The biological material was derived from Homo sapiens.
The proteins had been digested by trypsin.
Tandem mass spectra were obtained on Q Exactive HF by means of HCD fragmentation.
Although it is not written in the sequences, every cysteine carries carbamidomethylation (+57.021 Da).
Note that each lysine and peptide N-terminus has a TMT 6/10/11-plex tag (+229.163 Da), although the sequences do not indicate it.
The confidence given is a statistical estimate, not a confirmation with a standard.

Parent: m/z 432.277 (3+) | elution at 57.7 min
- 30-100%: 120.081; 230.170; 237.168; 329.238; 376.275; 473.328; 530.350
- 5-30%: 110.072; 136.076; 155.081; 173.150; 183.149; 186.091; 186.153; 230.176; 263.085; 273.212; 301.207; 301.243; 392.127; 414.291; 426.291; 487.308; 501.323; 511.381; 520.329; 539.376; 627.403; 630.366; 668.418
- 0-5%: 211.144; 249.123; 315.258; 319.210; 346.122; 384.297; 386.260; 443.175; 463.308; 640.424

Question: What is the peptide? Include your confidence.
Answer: VPLEPGPK
How sure: high, 99%
Competing matches: none close

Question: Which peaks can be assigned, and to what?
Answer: 155.081 [PG internal], 183.149 [PL-CO internal], 211.144 [PL internal], 230.170 [intact tag], 237.168 [y2^2], 301.243 [a1], 329.238 [b1], 376.275 [y1], 426.291 [b2], 473.328 [y2], 511.381 [a3], 530.350 [y3], 539.376 [b3], 627.403 [y4], 640.424 [a4], 668.418 [b4]